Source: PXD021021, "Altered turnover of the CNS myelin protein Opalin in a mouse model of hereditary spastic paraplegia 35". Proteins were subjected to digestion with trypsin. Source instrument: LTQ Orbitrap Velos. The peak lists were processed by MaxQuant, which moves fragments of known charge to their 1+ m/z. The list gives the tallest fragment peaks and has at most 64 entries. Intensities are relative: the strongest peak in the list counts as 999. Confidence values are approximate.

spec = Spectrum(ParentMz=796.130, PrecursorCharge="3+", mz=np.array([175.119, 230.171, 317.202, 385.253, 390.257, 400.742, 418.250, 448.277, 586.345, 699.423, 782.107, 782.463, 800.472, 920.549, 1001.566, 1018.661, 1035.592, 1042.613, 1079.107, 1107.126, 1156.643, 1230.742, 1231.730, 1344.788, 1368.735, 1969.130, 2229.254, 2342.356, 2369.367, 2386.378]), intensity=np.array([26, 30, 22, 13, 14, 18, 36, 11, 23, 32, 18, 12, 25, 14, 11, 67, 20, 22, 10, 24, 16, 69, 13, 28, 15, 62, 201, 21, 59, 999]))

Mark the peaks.
y1+ 175.119 | y3+ 385.253 | y6+ 1018.661 | y8+ 1230.742 | y9+ 1344.788 | y15+ 1969.130 | y16++ 1035.592 | b1+ 317.202 | b2+ 418.250 | b4+ 586.345 | b5+ 699.423 | b6+ 800.472 | b9+ 1156.643 | b14++ 1001.566 | b6-H2O+ 782.463 | a2+ 390.257 | parent+ 2386.378 | tag ion 230.171

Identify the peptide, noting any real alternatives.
{"[TMT6plex]-STPAITLENPDIK[TMT6plex]YPLR": "99%"}